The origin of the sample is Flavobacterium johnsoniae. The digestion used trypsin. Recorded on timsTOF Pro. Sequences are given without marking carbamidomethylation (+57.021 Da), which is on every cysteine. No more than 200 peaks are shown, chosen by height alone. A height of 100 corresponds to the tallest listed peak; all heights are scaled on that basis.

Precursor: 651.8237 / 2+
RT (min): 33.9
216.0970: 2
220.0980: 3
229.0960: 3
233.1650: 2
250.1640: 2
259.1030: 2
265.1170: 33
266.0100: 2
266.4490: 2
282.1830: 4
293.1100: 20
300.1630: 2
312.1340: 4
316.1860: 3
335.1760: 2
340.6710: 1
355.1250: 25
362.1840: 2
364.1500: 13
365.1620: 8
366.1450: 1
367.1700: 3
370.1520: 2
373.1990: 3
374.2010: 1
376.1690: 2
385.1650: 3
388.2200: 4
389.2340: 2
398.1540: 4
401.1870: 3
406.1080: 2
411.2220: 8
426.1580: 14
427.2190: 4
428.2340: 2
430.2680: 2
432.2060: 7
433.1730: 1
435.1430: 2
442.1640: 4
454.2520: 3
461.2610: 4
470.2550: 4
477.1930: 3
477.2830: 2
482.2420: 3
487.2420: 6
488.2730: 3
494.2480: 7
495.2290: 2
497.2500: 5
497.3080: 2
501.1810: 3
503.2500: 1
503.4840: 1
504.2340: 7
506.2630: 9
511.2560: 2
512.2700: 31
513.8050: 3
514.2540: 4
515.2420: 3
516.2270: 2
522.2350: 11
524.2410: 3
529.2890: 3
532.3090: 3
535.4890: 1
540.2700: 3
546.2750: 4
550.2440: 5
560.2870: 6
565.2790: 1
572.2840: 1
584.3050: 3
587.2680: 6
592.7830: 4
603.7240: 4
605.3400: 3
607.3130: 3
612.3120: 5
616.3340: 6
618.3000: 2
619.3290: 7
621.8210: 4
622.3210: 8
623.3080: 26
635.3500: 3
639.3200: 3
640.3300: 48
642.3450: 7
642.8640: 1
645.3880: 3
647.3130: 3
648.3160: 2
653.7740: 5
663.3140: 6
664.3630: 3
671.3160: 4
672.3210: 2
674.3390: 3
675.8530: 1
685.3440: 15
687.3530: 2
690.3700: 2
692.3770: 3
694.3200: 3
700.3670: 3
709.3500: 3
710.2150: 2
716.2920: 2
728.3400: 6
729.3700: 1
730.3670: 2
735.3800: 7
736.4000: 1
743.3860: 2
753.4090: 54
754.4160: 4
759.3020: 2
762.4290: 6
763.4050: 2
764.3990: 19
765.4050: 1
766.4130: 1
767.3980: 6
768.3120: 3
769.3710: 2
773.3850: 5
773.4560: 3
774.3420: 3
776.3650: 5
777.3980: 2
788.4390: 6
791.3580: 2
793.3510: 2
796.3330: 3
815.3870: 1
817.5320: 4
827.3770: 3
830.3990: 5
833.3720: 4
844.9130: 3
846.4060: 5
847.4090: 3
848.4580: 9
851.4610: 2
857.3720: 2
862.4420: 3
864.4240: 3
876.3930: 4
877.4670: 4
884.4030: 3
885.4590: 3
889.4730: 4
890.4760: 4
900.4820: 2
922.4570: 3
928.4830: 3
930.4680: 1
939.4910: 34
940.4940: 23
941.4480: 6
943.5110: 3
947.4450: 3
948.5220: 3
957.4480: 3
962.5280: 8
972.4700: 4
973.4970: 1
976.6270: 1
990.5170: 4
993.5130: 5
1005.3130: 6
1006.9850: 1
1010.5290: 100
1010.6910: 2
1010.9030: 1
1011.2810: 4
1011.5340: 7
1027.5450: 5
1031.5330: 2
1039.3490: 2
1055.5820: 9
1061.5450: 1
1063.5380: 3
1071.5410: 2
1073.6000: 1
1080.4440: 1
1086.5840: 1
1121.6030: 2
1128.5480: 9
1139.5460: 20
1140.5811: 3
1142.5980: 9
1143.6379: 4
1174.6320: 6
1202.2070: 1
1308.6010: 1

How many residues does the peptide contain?
It contains 10 residues.

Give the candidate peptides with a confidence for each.
YEAWIQTYTK
Probability: 99%

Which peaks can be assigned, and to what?
265.12 a_2, 293.11 b_2, 364.15 b_3, 411.22 y_3, 470.26 y_7++, 497.25 y_8-NH3++, 506.26 internal IQTY, 512.27 y_4, 622.32 y_5-H2O, 623.31 y_5-NH3, 640.33 y_5, 663.31 b_5, 753.41 y_6, 754.42 y_6 13C, 774.34 b_6-NH3, 922.46 y_7-NH3, 939.49 y_7, 940.49 y_7 13C, 993.51 y_8-NH3, 1010.53 y_8

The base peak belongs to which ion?
m/z 1010.5290, ion y_8, the last 8 residues (AWIQTYTK), charge 1+.

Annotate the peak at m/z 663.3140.
m/z 663.3140 represents b_5, namely the first 5 residues (YEAWI), charge 1+.